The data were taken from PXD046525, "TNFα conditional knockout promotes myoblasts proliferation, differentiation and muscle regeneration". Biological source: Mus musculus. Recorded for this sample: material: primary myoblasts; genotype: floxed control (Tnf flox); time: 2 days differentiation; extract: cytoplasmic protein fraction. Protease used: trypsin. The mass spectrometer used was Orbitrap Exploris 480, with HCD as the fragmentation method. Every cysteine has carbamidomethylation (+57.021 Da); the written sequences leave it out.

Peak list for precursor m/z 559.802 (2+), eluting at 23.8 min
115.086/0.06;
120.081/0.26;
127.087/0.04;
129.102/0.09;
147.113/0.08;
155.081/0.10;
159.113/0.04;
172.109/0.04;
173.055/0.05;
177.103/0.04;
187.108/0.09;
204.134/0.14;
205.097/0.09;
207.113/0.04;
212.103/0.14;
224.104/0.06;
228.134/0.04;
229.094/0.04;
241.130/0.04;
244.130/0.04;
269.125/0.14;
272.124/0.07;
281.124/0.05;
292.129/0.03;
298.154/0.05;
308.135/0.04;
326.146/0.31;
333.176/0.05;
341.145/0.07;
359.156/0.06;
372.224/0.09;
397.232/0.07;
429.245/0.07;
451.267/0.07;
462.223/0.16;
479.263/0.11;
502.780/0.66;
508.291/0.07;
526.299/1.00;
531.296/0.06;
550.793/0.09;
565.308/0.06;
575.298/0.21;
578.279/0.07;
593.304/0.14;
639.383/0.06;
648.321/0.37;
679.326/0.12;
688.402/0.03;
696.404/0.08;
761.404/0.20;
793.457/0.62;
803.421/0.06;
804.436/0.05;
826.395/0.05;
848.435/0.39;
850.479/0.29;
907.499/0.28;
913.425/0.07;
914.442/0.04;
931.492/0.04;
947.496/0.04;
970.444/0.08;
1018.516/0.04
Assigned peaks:
127.087 internal-GP-CO
129.102 y1-H2O
147.113 y1
155.081 internal-GP
187.108 y2-NH3
204.134 y2
212.103 b3
241.130 a4
269.125 b4
308.135 b5-H2O
326.146 b5
372.224 y4
397.232 y9++
429.245 y5
479.263 internal-PGGPGL
502.780 y12++
526.299 y6
531.296 y13++
550.793 precursor-H2O++
565.308 a8
575.298 b8-H2O
593.304 b8
639.383 y7
696.404 y8
793.457 y9
850.479 y10
907.499 y11
Putative IDs:
#1 GGPGGPGLPGPAGK (very strong)
Formula: C49H79N15O15 | Share of listed intensity explained: 62% | Protein match: Collagen alpha-1(III) chain (Col3a1, P08121) | Organism: Mus musculus | Residues whose order the peaks leave open: P11-A12
Probable second peptide in the scan: FGSFTSASADK, charge 2, m/z 559.26; its peaks: b2 205.097, b3 292.129, y3 333.176, y6 578.279, y7 679.326, y8 826.395, y9 913.425, y10 970.444